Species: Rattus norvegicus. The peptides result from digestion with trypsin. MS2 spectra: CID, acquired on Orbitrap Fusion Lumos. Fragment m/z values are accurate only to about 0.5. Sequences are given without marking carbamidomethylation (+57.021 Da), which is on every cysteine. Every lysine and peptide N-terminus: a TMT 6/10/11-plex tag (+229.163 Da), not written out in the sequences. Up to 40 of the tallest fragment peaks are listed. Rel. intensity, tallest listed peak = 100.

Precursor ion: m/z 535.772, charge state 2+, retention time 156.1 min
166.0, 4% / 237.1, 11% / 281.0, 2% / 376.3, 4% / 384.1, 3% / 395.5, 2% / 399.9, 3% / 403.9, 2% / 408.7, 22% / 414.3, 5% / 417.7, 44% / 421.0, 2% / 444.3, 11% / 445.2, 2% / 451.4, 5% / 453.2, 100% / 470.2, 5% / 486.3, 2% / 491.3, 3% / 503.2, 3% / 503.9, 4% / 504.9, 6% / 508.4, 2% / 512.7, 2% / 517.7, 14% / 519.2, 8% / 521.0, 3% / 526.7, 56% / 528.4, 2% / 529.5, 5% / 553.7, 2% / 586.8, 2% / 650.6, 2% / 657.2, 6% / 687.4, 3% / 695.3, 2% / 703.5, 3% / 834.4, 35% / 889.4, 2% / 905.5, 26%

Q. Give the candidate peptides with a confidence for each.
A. IADGTM[Oxidation]AF (confidence 99%)

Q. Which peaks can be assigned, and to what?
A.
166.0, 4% y1 / 237.1, 11% y2 / 281.0, 2% ? / 376.3, 4% ? / 384.1, 3% y3 / 395.5, 2% ? / 399.9, 3% ? / 403.9, 2% ? / 408.7, 22% ? / 414.3, 5% b2 / 417.7, 44% ? / 421.0, 2% ? / 444.3, 11% ? / 445.2, 2% ? / 451.4, 5% ? / 453.2, 100% ? / 470.2, 5% ? / 486.3, 2% ? / 491.3, 3% ? / 503.2, 3% ? / 503.9, 4% ? / 504.9, 6% ? / 508.4, 2% ? / 512.7, 2% ? / 517.7, 14% ? / 519.2, 8% ? / 521.0, 3% ? / 526.7, 56% prec-H2O 2+ / 528.4, 2% ? / 529.5, 5% ? / 553.7, 2% ? / 586.8, 2% ? / 650.6, 2% ? / 657.2, 6% y6 / 687.4, 3% b5 / 695.3, 2% ? / 703.5, 3% ? / 834.4, 35% b6 / 889.4, 2% ? / 905.5, 26% b7

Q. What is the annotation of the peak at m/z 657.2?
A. m/z 657.2, ion y6, the last 6 residues (DGTMAF), charge 1+.

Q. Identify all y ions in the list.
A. y1, y2, y3 and y6.

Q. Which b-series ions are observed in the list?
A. b2, b5, b6 and b7.